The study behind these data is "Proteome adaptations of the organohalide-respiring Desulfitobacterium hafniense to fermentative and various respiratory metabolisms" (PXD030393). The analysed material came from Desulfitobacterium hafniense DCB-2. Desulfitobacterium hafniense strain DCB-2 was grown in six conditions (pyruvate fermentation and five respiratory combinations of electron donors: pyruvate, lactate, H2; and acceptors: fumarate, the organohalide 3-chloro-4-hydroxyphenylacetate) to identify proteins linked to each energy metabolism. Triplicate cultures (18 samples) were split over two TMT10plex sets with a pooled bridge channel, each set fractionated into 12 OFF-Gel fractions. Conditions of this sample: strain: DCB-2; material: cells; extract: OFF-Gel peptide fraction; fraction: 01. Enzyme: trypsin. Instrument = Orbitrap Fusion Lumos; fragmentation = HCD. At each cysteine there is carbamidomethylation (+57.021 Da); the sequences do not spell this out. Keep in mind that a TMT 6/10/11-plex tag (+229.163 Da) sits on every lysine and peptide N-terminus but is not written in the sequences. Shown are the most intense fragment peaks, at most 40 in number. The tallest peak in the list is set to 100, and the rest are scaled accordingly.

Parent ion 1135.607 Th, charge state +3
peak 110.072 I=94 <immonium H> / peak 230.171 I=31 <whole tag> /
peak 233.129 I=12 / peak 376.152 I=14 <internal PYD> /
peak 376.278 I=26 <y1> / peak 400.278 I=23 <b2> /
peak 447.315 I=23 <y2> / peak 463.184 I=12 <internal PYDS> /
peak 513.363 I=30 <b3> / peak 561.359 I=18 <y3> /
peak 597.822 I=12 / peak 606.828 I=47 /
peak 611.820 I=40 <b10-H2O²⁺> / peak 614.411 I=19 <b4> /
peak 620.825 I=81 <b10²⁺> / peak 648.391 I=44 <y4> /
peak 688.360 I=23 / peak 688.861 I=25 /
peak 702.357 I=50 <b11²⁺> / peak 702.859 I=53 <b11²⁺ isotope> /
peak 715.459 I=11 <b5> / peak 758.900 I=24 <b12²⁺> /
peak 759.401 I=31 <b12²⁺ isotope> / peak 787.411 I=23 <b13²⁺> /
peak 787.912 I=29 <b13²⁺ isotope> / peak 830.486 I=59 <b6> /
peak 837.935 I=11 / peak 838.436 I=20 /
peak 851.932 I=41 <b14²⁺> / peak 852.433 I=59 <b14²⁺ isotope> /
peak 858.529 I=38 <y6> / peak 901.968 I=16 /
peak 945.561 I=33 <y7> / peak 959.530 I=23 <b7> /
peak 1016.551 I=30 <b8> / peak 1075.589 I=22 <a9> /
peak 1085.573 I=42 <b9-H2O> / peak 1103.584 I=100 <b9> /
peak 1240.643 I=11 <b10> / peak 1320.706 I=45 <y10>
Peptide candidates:
1) GLITTDEGSHYLGEVALVPYDSPISNAK (very strong, 99%)
Monoisotopic mass: 3403.7917 Da
Cleavages seen: 20 of 27
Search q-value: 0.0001